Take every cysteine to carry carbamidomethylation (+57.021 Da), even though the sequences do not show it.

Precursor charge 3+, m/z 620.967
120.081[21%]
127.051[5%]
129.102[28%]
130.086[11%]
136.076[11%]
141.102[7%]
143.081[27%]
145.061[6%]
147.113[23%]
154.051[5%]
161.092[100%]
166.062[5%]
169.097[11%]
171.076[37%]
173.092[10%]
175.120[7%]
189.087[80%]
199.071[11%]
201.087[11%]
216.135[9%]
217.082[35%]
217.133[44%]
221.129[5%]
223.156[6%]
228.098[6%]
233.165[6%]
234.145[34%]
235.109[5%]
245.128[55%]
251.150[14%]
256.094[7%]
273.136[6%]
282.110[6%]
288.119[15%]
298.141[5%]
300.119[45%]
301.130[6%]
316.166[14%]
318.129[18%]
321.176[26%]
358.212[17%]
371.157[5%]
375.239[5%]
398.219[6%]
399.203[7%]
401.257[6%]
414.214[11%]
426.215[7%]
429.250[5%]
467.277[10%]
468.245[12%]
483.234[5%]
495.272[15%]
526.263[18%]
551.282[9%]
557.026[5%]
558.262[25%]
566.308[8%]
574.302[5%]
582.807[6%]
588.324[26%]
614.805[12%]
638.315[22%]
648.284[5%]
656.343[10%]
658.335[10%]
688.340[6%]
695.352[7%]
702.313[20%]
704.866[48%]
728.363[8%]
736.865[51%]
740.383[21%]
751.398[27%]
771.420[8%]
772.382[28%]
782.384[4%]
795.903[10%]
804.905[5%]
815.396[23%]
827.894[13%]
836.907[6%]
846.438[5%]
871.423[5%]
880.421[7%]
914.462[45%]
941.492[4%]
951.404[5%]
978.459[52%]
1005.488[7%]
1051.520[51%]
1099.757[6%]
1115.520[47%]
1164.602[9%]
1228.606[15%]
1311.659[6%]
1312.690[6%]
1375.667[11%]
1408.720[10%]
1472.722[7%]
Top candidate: TSEAPFLHYLSM(+15.99)FSSK
Confidence: almost certain
PTMs: oxidation on M12
Share of listed intensity explained: 86%
Cleavages seen: 14 of 15
Taxon: Homo sapiens
Order not shown by the fragments: S11-M12
Interpreted peaks:
120.081	immonium F
129.102	y1-H2O
130.086	y1-NH3
136.076	immonium Y
141.102	internal AP-CO
147.113	y1
161.092	y3²⁺
169.097	internal AP
171.076	b2-H2O
173.092	internal EA-CO
189.087	b2
199.071	internal SE-H2O
201.087	internal EA
216.135	y2-H2O
217.082	internal SE
217.133	internal PF-CO
223.156	internal LH-CO
234.145	y2
235.109	internal FS
245.128	internal PF
251.150	internal LH
273.136	internal HY-CO
288.119	internal SEA
298.141	internal EAP
300.119	b3-H2O
301.130	internal HY
316.166	internal APF
318.129	b3
321.176	y3
358.212	internal PFL
371.157	b4-H2O
398.219	internal FLH
414.214	internal LHY
429.250	internal APFL
468.245	y4
495.272	internal PFLH
526.263	y9-CH4SO²⁺
551.282	y5-CH4SO
558.262	y9²⁺
582.807	y10-CH4SO²⁺
614.805	y10²⁺
638.315	y6-CH4SO
656.343	y11-CH4SO²⁺
658.335	internal PFLHY
688.340	y11²⁺
702.313	y6
704.866	y12-CH4SO²⁺
728.363	b7-H2O
736.865	y12²⁺
740.383	y13-CH4SO²⁺
751.398	y7-CH4SO
771.420	internal PFLHYL
772.382	y13²⁺
804.905	y14-CH4SO²⁺
815.396	y7
827.894	y14-H2O²⁺
836.907	y14²⁺
871.423	y15-H2O²⁺
880.421	y15²⁺
914.462	y8-CH4SO
978.459	y8
1051.520	y9-CH4SO
1115.520	y9
1164.602	y10-CH4SO
1228.606	y10
1375.667	y11
1408.720	y12-CH4SO
1472.722	y12

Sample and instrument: The sample was prepared from Homo sapiens. How were the ions fragmented? By HCD.